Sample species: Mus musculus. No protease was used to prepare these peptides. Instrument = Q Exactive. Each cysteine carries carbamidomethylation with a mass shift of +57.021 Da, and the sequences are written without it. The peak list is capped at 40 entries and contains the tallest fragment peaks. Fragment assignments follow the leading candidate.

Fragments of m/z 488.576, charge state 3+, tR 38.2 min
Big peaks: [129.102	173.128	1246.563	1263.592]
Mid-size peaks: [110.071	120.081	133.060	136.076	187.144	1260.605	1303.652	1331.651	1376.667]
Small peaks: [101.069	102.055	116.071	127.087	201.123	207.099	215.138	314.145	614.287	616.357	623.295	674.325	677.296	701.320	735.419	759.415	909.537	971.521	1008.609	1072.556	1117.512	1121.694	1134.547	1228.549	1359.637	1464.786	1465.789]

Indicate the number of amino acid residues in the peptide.
Number of residues: 13.

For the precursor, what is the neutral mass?
It comes to 1462.706 Da, via (m/z − 1.00728) × 3.

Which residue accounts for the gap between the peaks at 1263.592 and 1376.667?
A gap of 113.075 fits leucine or isoleucine (L/I), residue mass 113.084.

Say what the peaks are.
  102.055 imm. E
  133.060 y1
  173.128 a2
  201.123 b2
  623.295 y11-18^2+
  674.325 b6
  677.296 y6
  1072.556 b9
  1117.512 y10-17
  1134.547 y10
  1246.563 y11-17
  1260.605 b11
  1263.592 y11
  1303.652 a12
  1331.651 b12
  1359.637 y12-17
  1376.667 y12

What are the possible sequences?
  SLERMGLERMGAN, 0.99